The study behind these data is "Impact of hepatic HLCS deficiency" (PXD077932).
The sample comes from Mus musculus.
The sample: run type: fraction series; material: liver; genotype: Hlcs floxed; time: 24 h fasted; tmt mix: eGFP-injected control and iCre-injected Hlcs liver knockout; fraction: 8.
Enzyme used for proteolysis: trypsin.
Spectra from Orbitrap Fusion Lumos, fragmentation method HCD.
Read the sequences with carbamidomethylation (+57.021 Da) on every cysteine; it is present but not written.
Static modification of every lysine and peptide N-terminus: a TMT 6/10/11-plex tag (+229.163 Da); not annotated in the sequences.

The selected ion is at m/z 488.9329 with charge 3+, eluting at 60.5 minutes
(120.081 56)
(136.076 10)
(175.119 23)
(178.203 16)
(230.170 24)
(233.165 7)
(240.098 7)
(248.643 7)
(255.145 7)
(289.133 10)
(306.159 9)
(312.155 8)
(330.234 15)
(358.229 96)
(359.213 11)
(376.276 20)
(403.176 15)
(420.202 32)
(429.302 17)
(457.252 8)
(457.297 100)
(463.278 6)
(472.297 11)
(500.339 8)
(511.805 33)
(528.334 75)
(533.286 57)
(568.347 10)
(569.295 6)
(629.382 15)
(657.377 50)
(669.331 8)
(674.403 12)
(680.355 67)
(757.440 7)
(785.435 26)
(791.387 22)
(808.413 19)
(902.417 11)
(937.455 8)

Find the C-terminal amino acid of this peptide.
R = arginine.

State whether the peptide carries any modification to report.
None.

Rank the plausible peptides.
QVAEQFLNMR
ID confidence: 0.99

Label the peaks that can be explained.
120.08 immonium F, 175.12 y1, 230.17 whole tag, 289.13 y2-NH3, 306.16 y2, 330.23 a1, 358.23 b1, 403.18 y3-NH3, 420.20 y3, 429.30 a2, 457.30 b2, 500.34 a3, 528.33 b3, 533.29 y4, 629.38 a4, 657.38 b4, 680.36 y5, 757.44 a5, 785.44 b5, 791.39 y6-NH3, 808.41 y6, 937.46 y7

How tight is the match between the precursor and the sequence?
The calculated m/z is 488.9325, so the error is +0.7 ppm.

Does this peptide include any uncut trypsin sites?
Missed cleavages: none.

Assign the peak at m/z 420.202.
m/z 420.202 is due to y3, that is, the last 3 residues (NMR), charge 1+.

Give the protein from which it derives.
Cytochrome b-c1 complex subunit 2, mitochondrial (Uqcrc2, Q9DB77), residues 232 to 241.